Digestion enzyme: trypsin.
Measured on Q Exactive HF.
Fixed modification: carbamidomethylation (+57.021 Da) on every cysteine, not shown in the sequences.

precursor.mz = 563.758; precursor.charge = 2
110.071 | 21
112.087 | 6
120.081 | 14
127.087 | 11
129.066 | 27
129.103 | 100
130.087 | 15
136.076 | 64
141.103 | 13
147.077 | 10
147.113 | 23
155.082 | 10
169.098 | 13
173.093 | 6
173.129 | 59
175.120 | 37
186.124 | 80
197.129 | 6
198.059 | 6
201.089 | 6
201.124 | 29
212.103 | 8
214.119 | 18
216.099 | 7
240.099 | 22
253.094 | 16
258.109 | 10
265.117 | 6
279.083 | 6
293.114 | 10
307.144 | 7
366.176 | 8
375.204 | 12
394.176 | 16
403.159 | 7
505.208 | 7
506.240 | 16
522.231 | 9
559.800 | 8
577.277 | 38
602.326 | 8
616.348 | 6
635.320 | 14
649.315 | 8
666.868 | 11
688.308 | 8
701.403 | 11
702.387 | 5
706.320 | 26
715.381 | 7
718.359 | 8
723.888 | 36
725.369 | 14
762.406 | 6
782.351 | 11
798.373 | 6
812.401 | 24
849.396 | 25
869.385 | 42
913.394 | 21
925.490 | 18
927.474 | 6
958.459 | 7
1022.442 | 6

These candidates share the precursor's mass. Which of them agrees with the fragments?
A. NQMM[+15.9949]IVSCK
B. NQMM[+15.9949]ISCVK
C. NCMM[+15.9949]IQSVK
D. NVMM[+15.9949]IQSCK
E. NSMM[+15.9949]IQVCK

Option D, NVMM[+15.9949]IQSCK. b and y ions that find a matching peak: 3 for A, 1 for B, 1 for C, 8 for D and 2 for E.

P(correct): 95%
Ions assigned:
y1-H2O: 129.103
y1-NH3: 130.087
y1: 147.113
a2: 186.124
b2: 214.119
y2: 307.144
y3: 394.176
y4-NH3: 505.208
y4: 522.231
y5: 635.320
y6-CH4SO: 718.359
y6: 782.351
y7-CH4SO: 849.396
y7: 913.394